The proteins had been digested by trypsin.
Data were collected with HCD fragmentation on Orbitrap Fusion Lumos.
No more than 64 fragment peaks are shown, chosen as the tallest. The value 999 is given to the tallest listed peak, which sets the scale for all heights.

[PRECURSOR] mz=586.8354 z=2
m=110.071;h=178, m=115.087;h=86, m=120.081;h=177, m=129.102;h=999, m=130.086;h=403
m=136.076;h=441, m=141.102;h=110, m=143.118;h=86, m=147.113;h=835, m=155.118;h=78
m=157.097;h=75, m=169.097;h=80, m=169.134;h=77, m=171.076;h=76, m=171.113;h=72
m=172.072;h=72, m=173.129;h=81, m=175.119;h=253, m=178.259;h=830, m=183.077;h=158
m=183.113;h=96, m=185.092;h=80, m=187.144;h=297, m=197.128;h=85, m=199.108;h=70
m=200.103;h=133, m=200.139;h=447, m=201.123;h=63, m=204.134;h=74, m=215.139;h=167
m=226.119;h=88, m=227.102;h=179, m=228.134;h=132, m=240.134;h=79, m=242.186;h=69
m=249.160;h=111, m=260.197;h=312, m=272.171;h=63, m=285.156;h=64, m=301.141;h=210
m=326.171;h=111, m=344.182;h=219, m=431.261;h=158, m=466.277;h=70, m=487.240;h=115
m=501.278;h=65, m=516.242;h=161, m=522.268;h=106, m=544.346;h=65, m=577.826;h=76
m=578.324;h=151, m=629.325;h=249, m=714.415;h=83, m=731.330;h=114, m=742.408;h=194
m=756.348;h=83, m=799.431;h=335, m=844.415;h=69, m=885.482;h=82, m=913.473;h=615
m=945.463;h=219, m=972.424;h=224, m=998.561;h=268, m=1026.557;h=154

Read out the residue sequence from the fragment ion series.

Given a precursor m/z of 586.8354 and a charge of 2+, the neutral mass equals 1171.656 Da.

With water plus a proton (19.018) as the starting point, the y ladder from the C-terminus reads:
y1 147.113: +128.095 = K
y2 260.197: +113.084 = L/I
y4 431.261: +171.064 = a gap, perhaps G + N
y5 544.346: +113.085 = L/I
Beyond the last y ion, up to the whole peptide (MH+): 628.32 = a stretch that the mass alone does not identify

Starting from a proton (1.007), the b series reads from the N-terminus:
b(n) 516.242: +515.235 = a stretch that the mass alone does not identify
b(n) 629.325: +113.083 = L/I
b(n) 742.408: +113.083 = L/I
b(n) 799.431: +57.023 = G
b(n) 913.473: +114.042 = N
b(n) 1026.557: +113.084 = L/I
Spacing between the final b ion and MH+ minus water: 128.10 = K

Sequence with mass gaps: <515.235>LLGNLK. L is written for L/I.

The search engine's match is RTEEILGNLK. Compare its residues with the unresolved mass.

515.235: RTEE, 515.234 by calculation
Its calculated mass is 1171.656 Da, and the precursor gives 1171.656.

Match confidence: secure, 99%
Peak labels:
129.102  y1-H2O
130.086  y1-NH3
147.113  y1
242.186  y2-H2O
260.197  y2
285.156  int LGN
431.261  y4
516.242  b4
544.346  y5
577.826  p-H2O^2+
578.324  p-NH3^2+
629.325  b5
714.415  a6
742.408  b6
799.431  b7
885.482  a8
913.473  b8
998.561  a9
1026.557  b9